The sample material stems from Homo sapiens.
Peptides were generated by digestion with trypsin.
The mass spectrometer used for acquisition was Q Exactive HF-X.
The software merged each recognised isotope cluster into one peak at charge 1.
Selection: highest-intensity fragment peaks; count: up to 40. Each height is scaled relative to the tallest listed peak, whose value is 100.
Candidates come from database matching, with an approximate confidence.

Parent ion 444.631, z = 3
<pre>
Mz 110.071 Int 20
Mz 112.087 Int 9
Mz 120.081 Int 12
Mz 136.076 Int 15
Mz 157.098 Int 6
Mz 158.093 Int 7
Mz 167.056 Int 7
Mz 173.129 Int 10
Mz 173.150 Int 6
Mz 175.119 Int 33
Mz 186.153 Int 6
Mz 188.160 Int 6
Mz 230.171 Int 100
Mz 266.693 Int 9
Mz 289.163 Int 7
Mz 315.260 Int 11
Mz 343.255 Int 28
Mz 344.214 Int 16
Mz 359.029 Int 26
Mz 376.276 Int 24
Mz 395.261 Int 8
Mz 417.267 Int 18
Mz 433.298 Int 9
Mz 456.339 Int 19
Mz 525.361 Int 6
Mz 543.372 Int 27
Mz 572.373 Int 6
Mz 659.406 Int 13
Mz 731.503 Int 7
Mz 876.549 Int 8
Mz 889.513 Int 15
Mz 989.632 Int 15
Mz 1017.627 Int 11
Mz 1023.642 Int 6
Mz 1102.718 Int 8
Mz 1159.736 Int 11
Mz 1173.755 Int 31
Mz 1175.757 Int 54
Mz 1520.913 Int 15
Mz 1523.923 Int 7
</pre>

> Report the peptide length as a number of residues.
The peptide has 8 residues.

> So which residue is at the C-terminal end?
Arginine, symbol R.

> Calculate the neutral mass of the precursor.
Taking the proton mass 1.00728 off the m/z and then multiplying by 3 gives 1330.871 Da.

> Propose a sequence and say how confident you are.
[+229.1629]-LLSISGK[+229.1629]R (prob. 0.99)

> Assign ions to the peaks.
112.087 imm R-NH3
158.093 y1-NH3
175.119 y1
230.171 intact tag
266.693 y2(2+)
315.260 a1
343.255 b1
395.261 y5(2+)
456.339 b2
525.361 b3-H2O
543.372 b3
572.373 y3-NH3
659.406 y4-NH3
876.549 y6
989.632 y7